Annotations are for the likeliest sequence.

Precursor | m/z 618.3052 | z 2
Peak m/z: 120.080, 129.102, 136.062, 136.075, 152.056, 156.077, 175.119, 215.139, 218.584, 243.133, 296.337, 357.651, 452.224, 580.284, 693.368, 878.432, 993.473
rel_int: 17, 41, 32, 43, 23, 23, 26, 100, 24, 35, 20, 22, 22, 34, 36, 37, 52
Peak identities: 175.119: y1 +R, 452.224: y3 +YN, 580.284: y4 +Q, 693.368: y5 +L, 993.473: y8 +DGQ, 243.133: b2 +LE, 215.139: a2, 136.075: imm. Y
Candidates, best first:
1) LEDGQLQYNR: 99%
Elemental formula: C52H82N16O19
Monoisotopic mass: 1234.5942 Da
Error: +1.3 ppm
Matched intensity: 59%
Bond coverage: 5 of 9
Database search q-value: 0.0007
Protein: Uncharacterized protein (PROFUN_03927, A0A2P6MTP8)
Location: 308-317
Observed mass: 1234.596 Da
Order taken from the database: L1-E2, D3-Q5, Y8-N9

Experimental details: The study covers Lodderomyces parapsilosis and Planoprotostelium fungivorum. The study examines how the fungivorous amoeba Protostelium aurantium kills the pathogenic yeast Candida parapsilosis. Intracellular vesicles (cytoplasmic granules) of amoebae fed on C. parapsilosis were isolated, acid-extracted and analysed by proteomics to identify fungolytic vesicular proteins. Conditions of this sample: material: amoeba trophozoite cytoplasmic granules; medium: 2 mM phosphate buffer with Candida parapsilosis as food; extract: 2% acetic acid extract of membrane pellet, 10 kDa concentrated. Proteins were proteolysed with trypsin. Spectra were acquired on Q Exactive HF.